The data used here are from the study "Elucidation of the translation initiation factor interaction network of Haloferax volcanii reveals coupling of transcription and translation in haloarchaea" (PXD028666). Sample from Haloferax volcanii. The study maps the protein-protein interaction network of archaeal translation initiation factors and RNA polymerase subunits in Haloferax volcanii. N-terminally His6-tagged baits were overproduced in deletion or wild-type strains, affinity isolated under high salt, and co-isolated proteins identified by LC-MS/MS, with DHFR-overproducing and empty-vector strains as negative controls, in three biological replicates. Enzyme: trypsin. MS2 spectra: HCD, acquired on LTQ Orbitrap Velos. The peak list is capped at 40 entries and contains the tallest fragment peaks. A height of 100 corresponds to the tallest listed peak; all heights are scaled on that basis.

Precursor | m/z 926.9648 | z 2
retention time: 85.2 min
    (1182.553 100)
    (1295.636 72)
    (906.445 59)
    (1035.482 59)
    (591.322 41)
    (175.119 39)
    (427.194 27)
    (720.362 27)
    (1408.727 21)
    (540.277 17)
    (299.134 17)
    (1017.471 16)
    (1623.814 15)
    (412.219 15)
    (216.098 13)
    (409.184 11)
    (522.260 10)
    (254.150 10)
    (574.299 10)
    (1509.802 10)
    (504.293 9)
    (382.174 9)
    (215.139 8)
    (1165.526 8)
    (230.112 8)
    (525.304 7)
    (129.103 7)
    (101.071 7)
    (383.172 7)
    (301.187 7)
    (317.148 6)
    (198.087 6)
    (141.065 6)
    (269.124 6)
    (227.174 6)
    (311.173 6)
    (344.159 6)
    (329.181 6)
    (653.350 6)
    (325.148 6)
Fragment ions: 175.12 [y1 +R]; 504.29 [y5]; 591.32 [y6 +S]; 720.36 [y7 +E]; 906.45 [y8 +W]; 1035.48 [y9 +E]; 1182.55 [y10 +F]; 1295.64 [y11 +L]; 1408.73 [y12 +L]; 1623.81 [y15 +GGT]; 230.11 [b3 +GAT]; 344.16 [b5 +GG]; 574.30 [y6-NH3]; 1017.47 [y9-H2O]; 1165.53 [y10-NH3]; 269.12 [b4-H2O]; 427.19 [b6-H2O]; 540.28 [b7-H2O]; 101.07 [a2]; 198.09 [internal TGG-H2O]; 215.14 [internal TL]; 216.10 [internal TGG]; 227.17 [internal LL]; 317.15 [internal TGGT]; 329.18 [internal GGTL]
Assignment: GATGGTLLFEWESGGSKR (prob. 99%)
PTMs: none | Error: +1.9 ppm | Bond coverage: 11 of 17 | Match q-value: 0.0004 | Stretches of unproven order: G1-T3, G14-K17